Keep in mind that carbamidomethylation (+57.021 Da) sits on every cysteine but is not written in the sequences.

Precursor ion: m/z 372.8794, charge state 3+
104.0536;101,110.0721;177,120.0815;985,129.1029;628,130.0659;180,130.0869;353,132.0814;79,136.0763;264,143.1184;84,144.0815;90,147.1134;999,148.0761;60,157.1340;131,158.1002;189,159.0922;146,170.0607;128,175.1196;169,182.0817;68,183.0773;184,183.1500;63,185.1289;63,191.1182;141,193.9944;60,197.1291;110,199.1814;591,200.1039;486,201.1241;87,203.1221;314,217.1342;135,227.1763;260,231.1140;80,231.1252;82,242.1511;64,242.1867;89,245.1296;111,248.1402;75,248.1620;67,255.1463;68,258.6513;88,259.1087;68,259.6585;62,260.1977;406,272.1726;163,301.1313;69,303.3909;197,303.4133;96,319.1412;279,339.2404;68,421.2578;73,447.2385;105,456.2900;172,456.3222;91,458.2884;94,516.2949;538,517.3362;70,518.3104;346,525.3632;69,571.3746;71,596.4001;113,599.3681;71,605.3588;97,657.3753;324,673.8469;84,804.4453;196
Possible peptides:
1. IAQFPIKHY | highly likely, 90%
Modified residues: none; Monoisotopic mass: 1115.6128 Da; Error: +3.2 ppm; Bond coverage: 6 of 8; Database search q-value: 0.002; Precursor neutral mass: 1115.616 Da
Fragment assignments: y1 (182.0817) | y2 (319.1412) | y3 (447.2385) | y5 (657.3753) | y6 (804.4453) | b2 (185.1289) | y2-H2O (301.1313) | a2 (157.1340) | PIK internal (339.2404) | Imm-H (110.0721) | Imm-F (120.0815) | Imm-Y (136.0763)

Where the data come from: Species: Drosophila melanogaster. Enzyme used for proteolysis: trypsin. Peptides were fragmented with HCD.